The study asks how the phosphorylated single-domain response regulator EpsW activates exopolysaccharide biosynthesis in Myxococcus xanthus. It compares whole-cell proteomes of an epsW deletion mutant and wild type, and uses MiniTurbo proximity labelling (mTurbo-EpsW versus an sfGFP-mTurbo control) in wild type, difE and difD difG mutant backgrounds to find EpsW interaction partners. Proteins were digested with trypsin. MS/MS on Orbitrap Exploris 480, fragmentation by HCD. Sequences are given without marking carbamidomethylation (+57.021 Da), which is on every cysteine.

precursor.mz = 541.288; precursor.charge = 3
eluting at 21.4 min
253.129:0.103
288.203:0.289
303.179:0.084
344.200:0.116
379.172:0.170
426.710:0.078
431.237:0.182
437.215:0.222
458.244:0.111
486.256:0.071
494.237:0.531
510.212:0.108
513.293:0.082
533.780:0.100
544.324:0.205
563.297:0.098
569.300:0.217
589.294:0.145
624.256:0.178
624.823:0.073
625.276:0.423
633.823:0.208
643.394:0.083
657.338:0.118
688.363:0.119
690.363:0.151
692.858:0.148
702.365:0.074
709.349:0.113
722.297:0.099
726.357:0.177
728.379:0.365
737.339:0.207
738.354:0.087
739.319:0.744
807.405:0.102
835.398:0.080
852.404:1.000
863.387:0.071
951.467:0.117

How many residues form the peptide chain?
14 amino acid residues.

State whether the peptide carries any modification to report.
The answer is no.

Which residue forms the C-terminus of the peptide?
Arginine [R].

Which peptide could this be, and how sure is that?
{"EIIEASYKVEGDLR": "secure"}

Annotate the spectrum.
288.203 y2
589.294 y5
688.363 y6
533.780 y9++
569.300 y10++
633.823 y11++
690.363 y12++

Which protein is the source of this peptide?
Small ribosomal subunit protein uS13 (rpsM, Q1D751), residues 58 to 71.

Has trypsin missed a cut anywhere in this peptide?
1, C-terminal to K8.